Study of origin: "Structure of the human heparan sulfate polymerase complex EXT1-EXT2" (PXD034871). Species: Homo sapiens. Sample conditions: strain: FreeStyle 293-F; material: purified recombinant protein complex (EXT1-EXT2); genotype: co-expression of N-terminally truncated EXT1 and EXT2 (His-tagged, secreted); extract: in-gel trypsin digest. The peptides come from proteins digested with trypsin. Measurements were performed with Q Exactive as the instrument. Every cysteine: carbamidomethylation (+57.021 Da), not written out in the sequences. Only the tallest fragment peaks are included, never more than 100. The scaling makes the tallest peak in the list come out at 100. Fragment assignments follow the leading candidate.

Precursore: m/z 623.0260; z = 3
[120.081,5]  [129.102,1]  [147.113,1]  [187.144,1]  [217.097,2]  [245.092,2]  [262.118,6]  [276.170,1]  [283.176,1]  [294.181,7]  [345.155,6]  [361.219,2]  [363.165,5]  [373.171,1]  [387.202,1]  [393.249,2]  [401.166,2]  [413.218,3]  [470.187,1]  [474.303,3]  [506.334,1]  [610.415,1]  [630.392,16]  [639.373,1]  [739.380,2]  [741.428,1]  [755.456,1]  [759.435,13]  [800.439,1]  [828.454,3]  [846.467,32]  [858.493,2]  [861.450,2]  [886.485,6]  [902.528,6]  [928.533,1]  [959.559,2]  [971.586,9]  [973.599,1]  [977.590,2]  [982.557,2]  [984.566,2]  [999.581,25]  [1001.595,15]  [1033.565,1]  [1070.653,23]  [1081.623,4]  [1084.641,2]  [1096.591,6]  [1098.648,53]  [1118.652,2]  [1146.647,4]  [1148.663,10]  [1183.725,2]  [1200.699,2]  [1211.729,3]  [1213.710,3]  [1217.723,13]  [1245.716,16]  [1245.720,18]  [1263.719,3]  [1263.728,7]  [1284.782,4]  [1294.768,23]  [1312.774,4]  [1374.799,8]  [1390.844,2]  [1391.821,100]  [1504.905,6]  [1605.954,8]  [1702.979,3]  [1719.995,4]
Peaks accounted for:
y(1) +K: 147.113
y(2) +F: 294.181
y(3) +V: 393.249
y(4) +L: 506.334
y(6) +YM: 800.439
y(7) +K: 928.533
y(8) +R: 1084.641
y(10) +PL: 1294.768
y(11) +P: 1391.821
y(12) +I: 1504.905
y(13) +T: 1605.954
y(14) +N: 1719.995
b(2) +FN: 262.118
b(3) +T: 363.165
y(1)-H2O: 129.102
y(2)-H2O: 276.170
y(10)-NH3 2+: 639.373
y(11)-NH3: 1374.799
b(2)-NH3: 245.092
b(3)-H2O: 345.155
int. PPLRKY: 755.456
imm(F): 120.081
Candidates, best first:
  FNTIPPLRKYMLVFK, 0.99
Modified residues: none | Formula: C91H143N21O19S | Theoretical neutral mass: 1866.0590 Da | Error: -1.5 ppm | Intensity explained: 36% | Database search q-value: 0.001 | Protein match: Exostosin-1 (EXT1, Q16394) | Position in protein: 253-267 | Species: Homo sapiens | Order not fixed by the main ion series: P6-L7, Y10-M11